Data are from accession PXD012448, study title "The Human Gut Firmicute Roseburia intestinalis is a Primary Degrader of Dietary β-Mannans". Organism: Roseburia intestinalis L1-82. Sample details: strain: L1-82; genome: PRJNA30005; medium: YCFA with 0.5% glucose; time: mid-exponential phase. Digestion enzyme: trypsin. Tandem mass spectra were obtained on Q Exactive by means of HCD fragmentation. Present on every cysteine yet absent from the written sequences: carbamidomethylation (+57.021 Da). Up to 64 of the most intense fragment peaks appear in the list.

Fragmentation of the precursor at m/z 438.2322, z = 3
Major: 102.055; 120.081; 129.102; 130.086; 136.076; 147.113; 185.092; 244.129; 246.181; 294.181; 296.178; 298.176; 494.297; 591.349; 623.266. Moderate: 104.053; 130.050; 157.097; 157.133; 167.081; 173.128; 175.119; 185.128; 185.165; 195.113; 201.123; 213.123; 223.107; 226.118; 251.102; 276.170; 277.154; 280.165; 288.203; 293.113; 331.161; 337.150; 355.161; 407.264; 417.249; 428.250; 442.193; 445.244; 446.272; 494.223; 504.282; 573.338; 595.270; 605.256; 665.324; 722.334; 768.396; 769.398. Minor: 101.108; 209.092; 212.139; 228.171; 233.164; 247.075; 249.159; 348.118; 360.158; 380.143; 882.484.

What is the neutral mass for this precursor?
First m/z − 1.00728, then × 3: 1311.675 Da.

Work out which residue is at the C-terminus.
Lysine, i.e. K.

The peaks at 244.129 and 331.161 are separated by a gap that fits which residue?
Taking the difference yields 87.032, in agreement with serine (S), residue mass 87.032.

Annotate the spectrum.
a1: 101.11
imm(E): 102.06
imm(F): 120.08
y1-H2O: 129.10
y1-NH3: 130.09
imm(Y): 136.08
y1: 147.11
internal PS-CO: 157.10
internal PS-H2O: 167.08
internal SI-CO: 173.13
internal PS: 185.09
internal SI: 201.12
internal SY-CO: 223.11
b2-H2O: 226.12
b2: 244.13
internal SY: 251.10
y2-H2O: 276.17
y2-NH3: 277.15
internal PSI-H2O: 280.17
internal YE: 293.11
y2: 294.18
y5++: 296.18
internal PSI: 298.18
b3: 331.16
internal SYE: 380.14
y3: 407.26
internal PSIF: 445.24
b4: 494.22
y4: 494.30
y5-H2O: 573.34
y5: 591.35
a5: 595.27
b5-H2O: 605.26
b5: 623.27
b6: 722.33

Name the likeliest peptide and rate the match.
- KDSYEVPSIFK	0.99

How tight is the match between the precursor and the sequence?
The error is +2.8 ppm relative to the theoretical m/z of 438.2310.

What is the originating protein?
Phosphoribosylformylglycinamidine cyclo-ligase (purM, A0AAQ2UAS9), residues 269 to 279; it is shared, with other genes numbering 1.

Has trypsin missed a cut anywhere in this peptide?
Yes: after K1 (1 in all).